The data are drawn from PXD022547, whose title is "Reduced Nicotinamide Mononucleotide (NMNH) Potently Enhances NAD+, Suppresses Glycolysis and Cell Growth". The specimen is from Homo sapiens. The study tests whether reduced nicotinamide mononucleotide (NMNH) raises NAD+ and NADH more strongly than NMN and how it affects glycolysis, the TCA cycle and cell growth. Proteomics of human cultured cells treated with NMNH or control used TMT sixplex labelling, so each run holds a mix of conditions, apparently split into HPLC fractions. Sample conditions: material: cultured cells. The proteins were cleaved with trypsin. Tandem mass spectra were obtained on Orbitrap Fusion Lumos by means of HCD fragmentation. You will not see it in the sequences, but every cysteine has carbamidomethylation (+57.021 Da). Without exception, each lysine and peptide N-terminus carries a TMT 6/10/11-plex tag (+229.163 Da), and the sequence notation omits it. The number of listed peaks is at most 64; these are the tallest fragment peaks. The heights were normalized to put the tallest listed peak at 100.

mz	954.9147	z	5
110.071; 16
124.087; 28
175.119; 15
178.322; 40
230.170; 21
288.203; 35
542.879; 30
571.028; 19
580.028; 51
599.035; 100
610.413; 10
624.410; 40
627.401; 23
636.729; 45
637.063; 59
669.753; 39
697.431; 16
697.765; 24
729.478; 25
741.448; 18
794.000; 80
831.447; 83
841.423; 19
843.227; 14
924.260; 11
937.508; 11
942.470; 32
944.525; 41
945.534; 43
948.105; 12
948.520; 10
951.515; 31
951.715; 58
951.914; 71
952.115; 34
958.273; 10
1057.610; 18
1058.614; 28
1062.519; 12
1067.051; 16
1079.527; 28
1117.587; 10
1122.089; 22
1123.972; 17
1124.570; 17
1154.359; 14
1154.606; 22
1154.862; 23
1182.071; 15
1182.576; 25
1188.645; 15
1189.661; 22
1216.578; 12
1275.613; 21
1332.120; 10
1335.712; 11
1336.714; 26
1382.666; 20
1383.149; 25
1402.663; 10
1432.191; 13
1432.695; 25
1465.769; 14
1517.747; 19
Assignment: GILTLKYPIEHGIITNWDDMEKIWHHTFYNELR
Estimated confidence: 0.99
Lower-ranked matches: nothing close
Modified residues: only the fixed ones; Molecular formula: C214[13C]12H340N51[15N]3O57S; Monoisotopic mass: 4769.5401 Da; Mass error: -0.6 ppm; Bond coverage: 16 of 32; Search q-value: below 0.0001; Measured neutral mass: 4769.537 Da; Stretches of unproven order: G1-K6, P8-I9, H11-I14, T15-N16, M20-I23, F28-E31
What each peak is: 175.119 [y1]; 288.203 [y2]; 841.423 [y6]; 942.470 [y7]; 1079.527 [y8]; 1216.578 [y9]; 1402.663 [y10]; 1067.051 [y14^2]; 1124.570 [y15^2]; 1182.071 [y16^2]; 1382.666 [y19^2]; 542.879 [b6^2]; 624.410 [b7^2]; 729.478 [b9^2]; 794.000 [b10^2]; 669.753 [b14^3]; 741.448 [b16^3]; 951.515 [precursor-NH3^5]; 110.071 [imm H]; 230.170 [cleaved tag]; 951.715 [precursor-NH3^5 M+1]; 951.914 [precursor-NH3^5 M+2]; 952.115 [precursor-NH3^5 M+3]; 1182.576 [y16^2 M+1]